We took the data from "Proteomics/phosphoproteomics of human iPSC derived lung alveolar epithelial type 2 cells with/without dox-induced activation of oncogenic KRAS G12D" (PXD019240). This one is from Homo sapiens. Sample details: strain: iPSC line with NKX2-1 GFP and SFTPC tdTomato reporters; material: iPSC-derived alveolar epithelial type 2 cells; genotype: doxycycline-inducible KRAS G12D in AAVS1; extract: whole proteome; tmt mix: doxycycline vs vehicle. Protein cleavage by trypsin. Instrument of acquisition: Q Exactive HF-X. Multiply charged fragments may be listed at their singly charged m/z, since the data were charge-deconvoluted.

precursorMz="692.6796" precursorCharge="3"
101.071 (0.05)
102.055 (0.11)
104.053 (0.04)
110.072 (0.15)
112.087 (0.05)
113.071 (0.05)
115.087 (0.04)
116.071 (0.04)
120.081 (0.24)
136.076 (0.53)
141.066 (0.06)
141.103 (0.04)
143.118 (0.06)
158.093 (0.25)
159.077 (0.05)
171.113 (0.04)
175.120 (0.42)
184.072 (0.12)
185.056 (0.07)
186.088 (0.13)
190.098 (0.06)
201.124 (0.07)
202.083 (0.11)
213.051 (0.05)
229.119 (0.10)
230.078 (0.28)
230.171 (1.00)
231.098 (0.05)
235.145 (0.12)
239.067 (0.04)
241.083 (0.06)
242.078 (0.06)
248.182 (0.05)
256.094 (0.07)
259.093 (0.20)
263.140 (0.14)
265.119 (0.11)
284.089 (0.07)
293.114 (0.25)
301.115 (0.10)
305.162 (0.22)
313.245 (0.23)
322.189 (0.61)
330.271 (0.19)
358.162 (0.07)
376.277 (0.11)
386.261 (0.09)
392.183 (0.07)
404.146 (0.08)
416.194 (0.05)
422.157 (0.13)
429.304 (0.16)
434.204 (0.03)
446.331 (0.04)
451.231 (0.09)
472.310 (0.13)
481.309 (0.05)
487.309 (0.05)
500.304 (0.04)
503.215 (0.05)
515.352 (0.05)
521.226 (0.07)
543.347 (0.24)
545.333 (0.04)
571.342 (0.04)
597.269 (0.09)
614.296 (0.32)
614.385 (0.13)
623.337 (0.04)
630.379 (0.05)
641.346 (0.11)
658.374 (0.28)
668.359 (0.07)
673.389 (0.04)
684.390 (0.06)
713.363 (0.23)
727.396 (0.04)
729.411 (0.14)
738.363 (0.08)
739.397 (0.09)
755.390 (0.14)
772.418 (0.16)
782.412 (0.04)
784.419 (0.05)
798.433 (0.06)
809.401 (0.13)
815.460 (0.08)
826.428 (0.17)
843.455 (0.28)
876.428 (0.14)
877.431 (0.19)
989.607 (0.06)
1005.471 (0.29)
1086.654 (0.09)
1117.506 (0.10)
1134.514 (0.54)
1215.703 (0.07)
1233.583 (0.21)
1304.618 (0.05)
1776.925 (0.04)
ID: NDAK[TMT6plex]NAVEEYVYEFR, near certain
Formula: C90[13C]4H139N22[15N]O30; Theoretical neutral mass: 2075.0163 Da; Explained intensity: 74%; Bonds covered: 13 of 14; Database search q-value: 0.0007; Taxon: Homo sapiens; Precursor neutral mass: 2075.017 Da; Order not fixed by the main ion series: N1-D2
Fragment annotation: imm(E) = 102.055 | imm(R-NH3) = 112.087 | imm(F) = 120.081 | imm(Y) = 136.076 | AV-CO internal = 143.118 | y1-NH3 = 158.093 | AV internal = 171.113 | y1 = 175.120 | NA internal = 186.088 | VE-CO internal = 201.124 | a2 = 202.083 | b2-NH3 = 213.051 | VE internal = 229.119 | b2 = 230.078 | whole tag = 230.171 | EE-CO internal = 231.098 | YV-CO internal = 235.145 | EE-H2O internal = 241.083 | EE internal = 259.093 | YV internal = 263.140 | EY-CO internal = 265.119 | b3-NH3 = 284.089 | EY internal = 293.114 | b3 = 301.115 | y2-NH3 = 305.162 | y2 = 322.189 | VEE internal = 358.162 | EYV internal = 392.183 | EEY-H2O internal = 404.146 | EEY internal = 422.157 | AK[TMT6plex] internal = 429.304 | y3-NH3 = 434.204 | y3 = 451.231 | K[TMT6plex]N internal = 472.310 | VEEY internal = 521.226 | AK[TMT6plex]N internal = 543.347 | y4-NH3 = 597.269 | y4 = 614.296 | AK[TMT6plex]NA internal = 614.385 | a4 = 630.379 | b4-NH3 = 641.346 | b4 = 658.374 | y5 = 713.363 | b5-NH3 = 755.390 | b5 = 772.418 | a6 = 815.460 | b6-NH3 = 826.428 | b6 = 843.455 | y6 = 876.428 | y7 = 1005.471 | y8 = 1134.514 | y9 = 1233.583 | y10 = 1304.618